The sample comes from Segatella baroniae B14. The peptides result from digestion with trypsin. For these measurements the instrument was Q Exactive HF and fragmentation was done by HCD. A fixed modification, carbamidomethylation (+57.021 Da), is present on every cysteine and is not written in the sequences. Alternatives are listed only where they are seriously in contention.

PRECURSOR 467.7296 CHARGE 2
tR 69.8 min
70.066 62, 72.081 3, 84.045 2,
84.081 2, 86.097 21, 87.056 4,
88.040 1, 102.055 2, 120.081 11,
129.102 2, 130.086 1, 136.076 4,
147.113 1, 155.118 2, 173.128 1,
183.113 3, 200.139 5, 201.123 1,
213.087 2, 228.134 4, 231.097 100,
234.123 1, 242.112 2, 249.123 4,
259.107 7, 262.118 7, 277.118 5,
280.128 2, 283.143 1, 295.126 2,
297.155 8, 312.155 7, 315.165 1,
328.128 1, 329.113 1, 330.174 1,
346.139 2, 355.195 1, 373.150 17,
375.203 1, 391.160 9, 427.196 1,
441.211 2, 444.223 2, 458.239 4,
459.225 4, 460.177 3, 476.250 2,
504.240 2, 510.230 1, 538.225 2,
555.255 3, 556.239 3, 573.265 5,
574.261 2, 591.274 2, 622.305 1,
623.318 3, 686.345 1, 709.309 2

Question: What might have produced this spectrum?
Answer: EFNISIPD
ID confidence: probable, 95%
Lower-ranked matches: none in contention

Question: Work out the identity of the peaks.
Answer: {"y2": 231.10, "b2": 277.12, "b3": 391.16, "b4": 504.24, "b5": 591.27, "y2-H2O": 213.09, "b2-H2O": 259.11, "b3-H2O": 373.15, "b5-H2O": 573.27, "b6-H2O": 686.35, "a1": 102.06, "a2": 249.12, "a4": 476.25, "int IS-CO": 173.13, "int IS-H2O": 183.11, "int NI-CO": 200.14, "int IS": 201.12, "int NI": 228.13, "int FN-CO": 234.12, "int FN": 262.12, "int NIS-H2O": 297.16, "int NIS": 315.17, "int FNI": 375.20, "immonium P": 70.07, "immonium E-H2O": 84.05, "immonium L/I": 86.10, "immonium N": 87.06, "immonium D": 88.04, "immonium F": 120.08}

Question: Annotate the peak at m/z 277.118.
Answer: m/z 277.118 represents b2, namely the first 2 residues (EF), charge 1+.

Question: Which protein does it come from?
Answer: Acyl carrier protein (acpP, D8DXQ0), residues 50 to 57.

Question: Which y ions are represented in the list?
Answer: y2.